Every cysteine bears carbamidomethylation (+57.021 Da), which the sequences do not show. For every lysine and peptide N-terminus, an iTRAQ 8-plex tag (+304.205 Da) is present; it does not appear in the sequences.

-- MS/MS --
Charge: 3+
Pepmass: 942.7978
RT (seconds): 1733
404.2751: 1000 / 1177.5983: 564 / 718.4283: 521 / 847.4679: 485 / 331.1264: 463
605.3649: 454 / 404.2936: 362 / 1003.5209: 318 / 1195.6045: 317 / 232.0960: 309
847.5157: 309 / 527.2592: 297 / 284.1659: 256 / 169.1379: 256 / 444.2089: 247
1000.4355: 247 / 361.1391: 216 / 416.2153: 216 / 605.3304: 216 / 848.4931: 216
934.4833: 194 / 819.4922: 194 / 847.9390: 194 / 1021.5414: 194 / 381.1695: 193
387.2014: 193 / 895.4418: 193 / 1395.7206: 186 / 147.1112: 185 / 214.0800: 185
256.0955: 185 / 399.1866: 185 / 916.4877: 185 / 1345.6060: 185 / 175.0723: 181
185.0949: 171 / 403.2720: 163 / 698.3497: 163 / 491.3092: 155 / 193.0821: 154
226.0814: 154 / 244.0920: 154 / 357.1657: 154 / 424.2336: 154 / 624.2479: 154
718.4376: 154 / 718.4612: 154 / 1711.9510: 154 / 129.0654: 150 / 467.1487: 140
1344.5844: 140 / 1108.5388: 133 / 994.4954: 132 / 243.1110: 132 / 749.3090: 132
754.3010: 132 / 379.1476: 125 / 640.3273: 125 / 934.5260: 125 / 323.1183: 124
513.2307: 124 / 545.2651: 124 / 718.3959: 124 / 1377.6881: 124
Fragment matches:
ion	m/z
y2 +SS	193.0821
y4 +EG	379.1476
b1 +V	404.2751
b2 +S	491.3092
b3 +N	605.3649
b4 +L	718.4376
b5 +E	847.4679
b6 +S	934.5260
b7 +S	1021.5414
b9 +SS	1195.6045
b11 +LS	1395.7206
y2-18	175.0723
y3-18	232.0960
y4-18	361.1391
b6-18	916.4877
b7-18	1003.5209
b9-18	1177.5983
int(PVSD)	399.1866
int(SNLE)	444.2089
int(PVSDQI)	640.3273
Rank 1: VSNLESSSSLSGNQNPVSDQIEGSS (90%)
Molecular formula: C107[13C]7H188N33[15N]O49; Monoisotopic mass: 2825.3470 Da; Explained intensity: 40%; Cleavages seen: 11 of 24; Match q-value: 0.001; Measured neutral mass: 2825.372 Da; Order taken from the database: L10-S11, G12-I21, E22-G23

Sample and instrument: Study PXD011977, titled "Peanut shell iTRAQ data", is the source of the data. Sample source (organism): Arachis hypogaea. Sample details: run type: fraction series; material: shell; extract: high-pH reversed-phase peptide fraction; itraq channels: mixed treatment conditions. enzyme=trypsin. Data were collected on TripleTOF 5600.